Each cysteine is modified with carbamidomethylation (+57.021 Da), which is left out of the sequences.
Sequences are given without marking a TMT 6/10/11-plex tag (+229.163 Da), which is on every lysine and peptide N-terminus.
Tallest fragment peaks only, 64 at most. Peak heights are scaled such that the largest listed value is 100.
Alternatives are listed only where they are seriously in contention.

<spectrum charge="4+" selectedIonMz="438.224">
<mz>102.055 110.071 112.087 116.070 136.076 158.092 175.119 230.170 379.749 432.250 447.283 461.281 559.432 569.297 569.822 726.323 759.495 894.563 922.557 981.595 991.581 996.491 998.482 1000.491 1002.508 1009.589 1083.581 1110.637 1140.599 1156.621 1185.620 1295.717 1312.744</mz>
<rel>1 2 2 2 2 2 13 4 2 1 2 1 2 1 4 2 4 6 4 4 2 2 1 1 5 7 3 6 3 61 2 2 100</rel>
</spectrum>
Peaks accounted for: 175.119 y1 +R, 158.092 y1-NH3, 102.055 imm. E, 110.071 imm. H, 112.087 imm. R-NH3, 230.170 whole tag
Peptide call: DTHPSVVETDGHAR
Confidence: possible

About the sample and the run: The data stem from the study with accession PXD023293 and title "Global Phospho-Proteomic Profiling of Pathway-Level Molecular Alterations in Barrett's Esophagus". Organism: Homo sapiens. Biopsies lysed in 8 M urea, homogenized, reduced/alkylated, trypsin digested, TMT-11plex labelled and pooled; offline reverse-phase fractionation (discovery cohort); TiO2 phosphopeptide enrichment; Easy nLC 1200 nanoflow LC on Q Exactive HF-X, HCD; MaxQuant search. Conditions of this sample: material: esophageal biopsy; multiplexed: Barrett's esophagus, paired adjacent normal and non-Barrett's control biopsies. Proteins were proteolysed with trypsin. Instrument used: Q Exactive HF-X. Multiply charged fragments may be listed at their singly charged m/z, since the data were charge-deconvoluted.